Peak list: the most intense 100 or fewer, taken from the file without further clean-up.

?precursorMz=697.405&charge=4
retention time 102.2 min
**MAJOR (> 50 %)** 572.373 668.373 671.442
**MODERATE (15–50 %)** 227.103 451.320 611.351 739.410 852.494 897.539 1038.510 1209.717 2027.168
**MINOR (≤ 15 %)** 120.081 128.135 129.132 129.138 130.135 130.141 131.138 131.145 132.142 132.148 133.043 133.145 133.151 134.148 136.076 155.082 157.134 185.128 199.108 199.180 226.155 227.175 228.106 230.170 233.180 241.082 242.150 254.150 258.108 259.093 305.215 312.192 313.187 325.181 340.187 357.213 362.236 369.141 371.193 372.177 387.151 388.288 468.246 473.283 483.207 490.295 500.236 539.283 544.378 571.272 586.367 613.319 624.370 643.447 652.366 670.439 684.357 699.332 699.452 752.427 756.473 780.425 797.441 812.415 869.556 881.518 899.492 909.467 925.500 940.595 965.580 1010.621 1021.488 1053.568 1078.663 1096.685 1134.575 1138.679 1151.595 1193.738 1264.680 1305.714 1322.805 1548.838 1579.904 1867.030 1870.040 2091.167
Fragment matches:
451.32 y1+
611.35 y2+
668.37 y3+
739.41 y4+
852.49 y5+
965.58 y6+
1078.66 y7+
362.24 b1+
572.37 b3+
671.44 b4+
897.54 b6+
1010.62 b7+
1138.68 b8+
1209.72 b9+
1322.81 b10+
1579.90 b12+
544.38 a3+
643.45 a4+
157.13 internal AL-CO
185.13 internal AL
199.11 internal PE-CO
199.18 internal II-CO
227.10 internal PE
227.18 internal II
241.08 internal EE-H2O
242.15 internal IQ
258.11 internal QE
259.09 internal EE
313.19 internal IQA
340.19 internal PEI
369.14 internal QEE-H2O
371.19 internal EIQ
372.18 internal EEI
387.15 internal QEE
468.25 internal PEIQ
500.24 internal LQEE
539.28 internal PEIQA
652.37 internal PEIQAL
133.04 imm(C(cam))
305.22 cleaved tag
128.14 reporter
129.13 reporter
129.14 reporter
130.14 reporter
130.14 reporter
131.14 reporter
131.15 reporter
132.14 reporter
132.15 reporter
133.15 reporter
133.15 reporter
134.15 reporter
228.11 internal PE iso1
Peptide: [TMTpro]-GPIVPEIQALQEEIIIAGC[Carbamidomethyl]K[TMTpro]
Estimated probability: 0.99
Formula: C113[13C]14H214N26[15N]4O36S | Theoretical neutral mass: 2785.5909 Da | Intensity explained: 75% | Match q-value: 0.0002 | Measured neutral mass: 2785.591 Da

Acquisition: This one is from Rattus norvegicus. Sample details: material: hippocampus; time: aged (70 weeks old at start); tmt mix: ethanol gavage and water gavage rats; fraction: 4. The proteins were cleaved with trypsin. Spectrometer: Q Exactive HF.